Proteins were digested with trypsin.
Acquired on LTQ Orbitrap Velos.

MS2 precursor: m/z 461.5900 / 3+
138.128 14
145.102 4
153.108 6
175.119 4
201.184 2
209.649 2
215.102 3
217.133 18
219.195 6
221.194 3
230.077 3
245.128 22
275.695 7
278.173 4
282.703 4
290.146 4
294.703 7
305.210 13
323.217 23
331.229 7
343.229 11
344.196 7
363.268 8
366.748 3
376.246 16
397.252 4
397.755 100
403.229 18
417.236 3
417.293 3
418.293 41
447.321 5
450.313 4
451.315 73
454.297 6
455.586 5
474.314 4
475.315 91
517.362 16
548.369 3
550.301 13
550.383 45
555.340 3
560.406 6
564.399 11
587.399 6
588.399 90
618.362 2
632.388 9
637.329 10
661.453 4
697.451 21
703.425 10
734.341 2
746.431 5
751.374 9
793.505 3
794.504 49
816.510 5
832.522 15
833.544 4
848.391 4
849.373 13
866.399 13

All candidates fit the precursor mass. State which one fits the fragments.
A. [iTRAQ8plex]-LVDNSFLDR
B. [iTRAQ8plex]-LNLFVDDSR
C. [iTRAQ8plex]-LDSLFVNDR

Option A, [iTRAQ8plex]-LVDNSFLDR.

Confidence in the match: near certain
Annotation:
175.119	y1
290.146	y2
403.229	y3
550.301	y4
637.329	y5
751.374	y6
866.399	y7
418.293	b1
517.362	b2
632.388	b3
746.431	b4
734.341	y6-NH3
848.391	y7-H2O
849.373	y7-NH3
455.586	precursor-H2O+++
305.210	cleaved tag